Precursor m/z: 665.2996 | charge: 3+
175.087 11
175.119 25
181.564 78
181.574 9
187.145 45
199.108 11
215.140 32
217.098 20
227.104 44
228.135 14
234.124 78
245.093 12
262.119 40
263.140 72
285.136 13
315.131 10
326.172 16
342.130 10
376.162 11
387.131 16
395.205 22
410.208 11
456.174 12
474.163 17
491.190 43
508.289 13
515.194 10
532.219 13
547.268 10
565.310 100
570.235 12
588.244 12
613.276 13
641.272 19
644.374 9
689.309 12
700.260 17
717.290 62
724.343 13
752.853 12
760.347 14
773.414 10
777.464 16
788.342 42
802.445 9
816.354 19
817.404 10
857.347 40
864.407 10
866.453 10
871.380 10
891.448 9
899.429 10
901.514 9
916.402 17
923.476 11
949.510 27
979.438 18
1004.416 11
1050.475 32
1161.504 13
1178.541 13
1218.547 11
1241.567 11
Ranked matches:
1. NFNDPEVQADM[+15.9949]K[+42.0106]HFPF	very strong
Modifications: oxidation on M11 and acetylation on K12
Chemical formula: C90H124N22O28S
Matched intensity: 40%
Bonds covered: 12 of 15
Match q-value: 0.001
Protein: Heat shock protein SSA1 (SSA1, P10591)
Protein positions: 75-90
Organism: Saccharomyces cerevisiae
Neutral mass: 1992.877 Da
Cleavage: one end was not made by the enzyme
Residues whose order the peaks leave open: N1-F2, M11-K12, P15-F16
Annotated peaks:
175.087 11 none
175.119 25 none
181.564 78 none
181.574 9 none
187.145 45 none
199.108 11 none
215.140 32 none
217.098 20 none
227.104 44 none
228.135 14 none
234.124 78 a2
245.093 12 b2-NH3
262.119 40 b2
263.140 72 y2
285.136 13 none
315.131 10 int(QAD)
326.172 16 int(PEV)
342.130 10 int(DPE)
376.162 11 b3
387.131 16 none
395.205 22 none
410.208 11 y3
456.174 12 int(NDPE)
474.163 17 b4-NH3
491.190 43 b4
508.289 13 none
515.194 10 none
532.219 13 none
547.268 10 y4
565.310 100 none
570.235 12 b5-H2O
588.244 12 b5
613.276 13 none
641.272 19 none
644.374 9 none
689.309 12 none
700.260 17 b6-NH3
717.290 62 b6
724.343 13 none
752.853 12 none
760.347 14 none
773.414 10 none
777.464 16 none
788.342 42 none
802.445 9 none
816.354 19 b7
817.404 10 none
857.347 40 none
864.407 10 y6
866.453 10 none
871.380 10 none
891.448 9 none
899.429 10 none
901.514 9 none
916.402 17 none
923.476 11 none
949.510 27 none
979.438 18 y7
1004.416 11 none
1050.475 32 y8
1161.504 13 y9-NH3
1178.541 13 y9
1218.547 11 none
1241.567 11 none

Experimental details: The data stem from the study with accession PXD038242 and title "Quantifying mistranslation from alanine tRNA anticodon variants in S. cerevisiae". Organism of origin: Saccharomyces cerevisiae. Recorded for this sample: material: cells; medium: medium lacking leucine and uracil. Peptides were generated by digestion with trypsin. Mass spectrometer Orbitrap Eclipse, fragmentation HCD.